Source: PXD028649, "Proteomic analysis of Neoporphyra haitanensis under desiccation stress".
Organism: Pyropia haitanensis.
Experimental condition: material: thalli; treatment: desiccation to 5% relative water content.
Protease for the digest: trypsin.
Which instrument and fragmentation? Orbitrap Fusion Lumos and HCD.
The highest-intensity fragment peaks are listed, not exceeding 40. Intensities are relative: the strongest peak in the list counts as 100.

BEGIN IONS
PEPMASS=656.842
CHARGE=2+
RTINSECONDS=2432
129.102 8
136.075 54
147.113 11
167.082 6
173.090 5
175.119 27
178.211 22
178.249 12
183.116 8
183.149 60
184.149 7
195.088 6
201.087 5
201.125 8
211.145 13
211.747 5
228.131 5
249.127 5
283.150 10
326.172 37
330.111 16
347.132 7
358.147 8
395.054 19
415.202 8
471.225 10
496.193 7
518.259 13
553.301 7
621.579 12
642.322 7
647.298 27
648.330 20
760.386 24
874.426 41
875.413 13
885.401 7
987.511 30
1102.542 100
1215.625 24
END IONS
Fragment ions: y1 = 175.119, y4 = 518.259, y5 = 647.298, y6 = 760.386, y7 = 874.426, y8 = 987.511, y9 = 1102.542, y10 = 1215.625, b2 = 211.145, b3 = 326.172, b5 = 553.301, a2 = 183.149, prec-NH3++ = 648.330
Possible peptides:
#1 PIDLNLEEVDR | 0.99
Mods: none; Formula: C56H93N15O21; Theoretical neutral mass: 1311.6670 Da; Intensity explained: 59%; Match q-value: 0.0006; From protein: Uncharacterized protein (I4F81_009572, A0ACC3CA53); Residues: 174-184; Precursor neutral mass: 1311.669 Da; Residues the ladder does not order: E8-D10